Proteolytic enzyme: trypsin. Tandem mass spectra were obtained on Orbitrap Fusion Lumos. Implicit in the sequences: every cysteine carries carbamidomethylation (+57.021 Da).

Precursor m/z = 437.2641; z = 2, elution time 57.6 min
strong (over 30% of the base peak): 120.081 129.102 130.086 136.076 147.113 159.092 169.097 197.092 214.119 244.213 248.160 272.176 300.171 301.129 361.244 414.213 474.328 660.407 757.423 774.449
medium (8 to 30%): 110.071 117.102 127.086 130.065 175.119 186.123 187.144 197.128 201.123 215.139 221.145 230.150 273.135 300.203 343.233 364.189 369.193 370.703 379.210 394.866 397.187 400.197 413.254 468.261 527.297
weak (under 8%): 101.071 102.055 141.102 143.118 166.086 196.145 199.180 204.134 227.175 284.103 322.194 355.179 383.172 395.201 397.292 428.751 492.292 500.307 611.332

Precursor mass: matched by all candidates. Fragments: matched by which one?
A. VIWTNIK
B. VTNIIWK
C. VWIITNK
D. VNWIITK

VNWIITK, option D.

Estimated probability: 0.99
Matched peaks: 147.113 y1, 248.160 y2, 361.244 y3, 474.328 y4, 660.407 y5, 774.449 y6, 214.119 b2, 400.197 b3, 129.102 y1-H2O, 130.086 y1-NH3, 230.150 y2-H2O, 343.233 y3-H2O, 322.194 y5-NH3++, 757.423 y6-NH3, 197.092 b2-NH3, 383.172 b3-NH3, 186.123 a2, 428.751 parent-NH3++, 187.144 internal-IT-CO, 197.128 internal-IT-H2O, 199.180 internal-II-CO, 215.139 internal-IT, 227.175 internal-II, 272.176 internal-WI-CO, 273.135 internal-NW-CO, 300.171 internal-WI, 301.129 internal-NW, 413.254 internal-WII, 414.213 internal-NWI, 527.297 internal-NWII, 159.092 immonium W